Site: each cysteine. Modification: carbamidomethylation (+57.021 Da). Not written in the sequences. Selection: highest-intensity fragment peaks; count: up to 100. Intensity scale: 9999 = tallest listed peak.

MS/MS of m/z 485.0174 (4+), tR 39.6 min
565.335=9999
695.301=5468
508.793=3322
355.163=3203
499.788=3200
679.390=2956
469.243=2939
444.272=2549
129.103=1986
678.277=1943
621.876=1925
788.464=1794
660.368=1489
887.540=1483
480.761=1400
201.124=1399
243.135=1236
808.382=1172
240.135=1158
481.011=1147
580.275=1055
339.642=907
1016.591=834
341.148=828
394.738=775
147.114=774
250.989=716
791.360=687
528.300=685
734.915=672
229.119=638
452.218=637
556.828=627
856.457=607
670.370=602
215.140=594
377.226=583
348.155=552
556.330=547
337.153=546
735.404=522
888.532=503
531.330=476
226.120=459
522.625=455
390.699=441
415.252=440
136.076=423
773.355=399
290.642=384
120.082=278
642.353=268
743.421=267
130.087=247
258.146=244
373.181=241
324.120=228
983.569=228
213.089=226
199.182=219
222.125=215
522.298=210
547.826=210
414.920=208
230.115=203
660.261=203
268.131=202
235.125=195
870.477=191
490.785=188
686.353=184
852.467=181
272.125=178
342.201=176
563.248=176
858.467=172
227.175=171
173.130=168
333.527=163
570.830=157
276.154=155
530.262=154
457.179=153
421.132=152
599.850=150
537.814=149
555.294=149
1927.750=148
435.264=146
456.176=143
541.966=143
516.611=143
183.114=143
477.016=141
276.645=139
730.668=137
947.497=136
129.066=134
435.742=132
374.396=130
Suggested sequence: [-17.0265]-QKDPQDILEVKERVEK
Match probability: 99%
Close rivals: none found
Mods: cyclisation to pyroglutamate on the N-terminus
Formula: C84H141N23O29
Monoisotopic mass: 1936.0266 Da
Matched intensity: 85%
Protein match: Protein MCM10 homolog (MCM10, Q7L590)
Position in protein: 685-700
Species: Homo sapiens
Order not shown by the fragments: Q1-K2, R13-V14
Peak assignments: 129.103 -> y1-H2O, 130.087 -> y1-NH3, 147.114 -> y1, 199.182 -> IL-CO internal, 201.124 -> DI-CO internal, 213.089 -> DP internal, 215.140 -> LE-CO internal, 222.125 -> b2-H2O, 226.120 -> PQ internal, 227.175 -> IL internal, 229.119 -> DI internal, 240.135 -> b2, 243.135 -> LE internal, 258.146 -> y2-H2O, 276.154 -> y2, 290.642 -> b5²⁺, 337.153 -> b3-H2O, 339.642 -> b6-NH3²⁺, 341.148 -> DPQ internal, 342.201 -> DIL internal, 348.155 -> b6²⁺, 355.163 -> b3, 377.226 -> y9³⁺, 394.738 -> y6²⁺, 414.920 -> y10³⁺, 435.264 -> y7-H2O²⁺, 444.272 -> y7²⁺, 452.218 -> b4, 456.176 -> DPQD internal, 469.243 -> KDPQ internal, 480.761 -> p-NH3⁴⁺, 481.011 -> p-NH3⁴⁺ M+1, 499.788 -> y8-H2O²⁺, 508.793 -> y8²⁺, 528.300 -> y13³⁺, 531.330 -> y4, 556.330 -> y9-H2O²⁺, 556.828 -> y9-NH3²⁺, 563.248 -> b5-NH3, 565.335 -> y9²⁺, 580.275 -> b5, 621.876 -> y10²⁺, 642.353 -> y5-H2O, 660.368 -> y5, 678.277 -> b6-NH3, 679.390 -> y11²⁺, 695.301 -> b6, 734.915 -> y12-NH3²⁺, 743.421 -> y12²⁺, 788.464 -> y6, 791.360 -> b7-NH3, 808.382 -> b7, 887.540 -> y7

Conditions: Sample source (organism): Homo sapiens. The protease used was trypsin. Fragment ions were generated by HCD.